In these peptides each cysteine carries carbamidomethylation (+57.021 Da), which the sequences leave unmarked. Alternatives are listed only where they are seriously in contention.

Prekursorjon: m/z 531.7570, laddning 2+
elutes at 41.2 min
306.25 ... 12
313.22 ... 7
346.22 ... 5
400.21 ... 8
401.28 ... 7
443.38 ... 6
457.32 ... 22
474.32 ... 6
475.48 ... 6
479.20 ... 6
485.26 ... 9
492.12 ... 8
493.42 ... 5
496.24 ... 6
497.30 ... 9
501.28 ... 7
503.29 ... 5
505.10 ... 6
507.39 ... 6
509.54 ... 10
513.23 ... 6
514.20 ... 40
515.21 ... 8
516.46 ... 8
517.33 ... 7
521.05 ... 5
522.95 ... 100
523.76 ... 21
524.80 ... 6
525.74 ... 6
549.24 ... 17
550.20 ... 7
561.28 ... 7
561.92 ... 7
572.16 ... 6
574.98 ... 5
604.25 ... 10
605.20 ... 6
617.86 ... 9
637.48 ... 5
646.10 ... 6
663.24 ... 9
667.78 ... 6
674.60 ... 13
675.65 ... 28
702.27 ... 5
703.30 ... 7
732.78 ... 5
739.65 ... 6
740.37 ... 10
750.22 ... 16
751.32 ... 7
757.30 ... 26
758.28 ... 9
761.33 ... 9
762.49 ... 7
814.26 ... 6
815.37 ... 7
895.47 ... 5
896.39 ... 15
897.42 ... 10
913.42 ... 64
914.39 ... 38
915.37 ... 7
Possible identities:
1. LAQSNGWGVM: secure, 99%
Modified residues: none | Calculated mass: 1061.4964 Da | Matched intensity: 54% | Species: Homo sapiens | Residues the ladder does not order: L1-Q3
Fragment ions: 492.12 -> y4, 549.24 -> y5, 663.24 -> y6, 750.22 -> y7, 313.22 -> b3, 400.21 -> b4, 514.20 -> b5, 757.30 -> b7, 814.26 -> b8, 913.42 -> b9, 496.24 -> b5-18, 740.37 -> b7-17, 895.47 -> b9-18, 896.39 -> b9-17, 522.95 -> precursor-18^2, 515.21 -> b5 iso1, 550.20 -> y5 iso1, 751.32 -> y7 iso1, 758.28 -> b7 iso1, 897.42 -> b9-17 iso1, 914.39 -> b9 iso1

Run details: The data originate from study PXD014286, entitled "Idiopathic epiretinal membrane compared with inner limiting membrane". Sample source (organism): Homo sapiens. Sample conditions: material: epiretinal membrane; clinical group: idiopathic epiretinal membrane. Digestion: trypsin. MS/MS on Orbitrap Fusion, fragmentation by CID. Fragment tolerance: 0.5 m/z.